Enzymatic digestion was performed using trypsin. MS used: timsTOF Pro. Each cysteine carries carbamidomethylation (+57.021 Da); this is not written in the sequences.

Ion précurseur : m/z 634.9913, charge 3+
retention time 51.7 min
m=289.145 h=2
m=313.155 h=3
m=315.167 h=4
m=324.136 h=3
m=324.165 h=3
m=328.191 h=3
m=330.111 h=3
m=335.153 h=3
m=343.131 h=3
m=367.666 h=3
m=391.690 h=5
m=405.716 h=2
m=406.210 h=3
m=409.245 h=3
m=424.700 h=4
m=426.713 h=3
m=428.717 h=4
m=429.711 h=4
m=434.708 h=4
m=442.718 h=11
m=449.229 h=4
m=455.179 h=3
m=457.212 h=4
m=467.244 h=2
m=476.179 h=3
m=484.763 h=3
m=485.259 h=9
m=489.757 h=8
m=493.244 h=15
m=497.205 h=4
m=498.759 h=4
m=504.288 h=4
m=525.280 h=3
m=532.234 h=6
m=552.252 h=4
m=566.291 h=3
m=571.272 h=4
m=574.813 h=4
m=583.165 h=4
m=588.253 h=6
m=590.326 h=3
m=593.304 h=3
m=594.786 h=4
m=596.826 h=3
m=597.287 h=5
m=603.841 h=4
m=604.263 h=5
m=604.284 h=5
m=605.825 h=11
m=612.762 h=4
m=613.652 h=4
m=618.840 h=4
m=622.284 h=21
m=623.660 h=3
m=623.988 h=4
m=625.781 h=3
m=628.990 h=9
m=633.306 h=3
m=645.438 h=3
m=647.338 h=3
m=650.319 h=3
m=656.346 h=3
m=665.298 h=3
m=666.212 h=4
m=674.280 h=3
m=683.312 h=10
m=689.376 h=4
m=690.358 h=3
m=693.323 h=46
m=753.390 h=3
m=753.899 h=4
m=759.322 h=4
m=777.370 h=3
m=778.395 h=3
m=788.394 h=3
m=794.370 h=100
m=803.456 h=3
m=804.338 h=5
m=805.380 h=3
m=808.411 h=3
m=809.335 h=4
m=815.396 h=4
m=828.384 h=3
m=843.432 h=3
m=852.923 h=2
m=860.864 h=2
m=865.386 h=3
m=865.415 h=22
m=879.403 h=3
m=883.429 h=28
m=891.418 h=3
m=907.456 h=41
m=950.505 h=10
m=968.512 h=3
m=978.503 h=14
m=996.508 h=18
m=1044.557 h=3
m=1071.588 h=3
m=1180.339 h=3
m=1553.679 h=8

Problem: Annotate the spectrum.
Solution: 406.210: y(3) +MQK, 493.244: y(4) +S, 622.284: y(5) +E, 693.323: y(6) +A, 794.370: y(7) +T, 907.456: y(8) +I, 808.411: y(15) 2+, 883.429: b(9), 996.508: b(10) +L, 498.759: b(10) 2+, 605.825: b(12) 2+ +IT, 604.284: y(5)-H2O, 593.304: b(6)-H2O, 778.395: b(8)-H2O, 865.415: b(9)-H2O, 978.503: b(10)-H2O, 489.757: b(10)-H2O 2+, 596.826: b(12)-H2O 2+, 968.512: a(10), 628.990: precursor-H2O 3+, 315.167: int NSL, 324.165: int SVH, 476.179: int ESMQ

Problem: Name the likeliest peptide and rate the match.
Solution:
* SLSVHSANSLITAESMQK | very high, 99%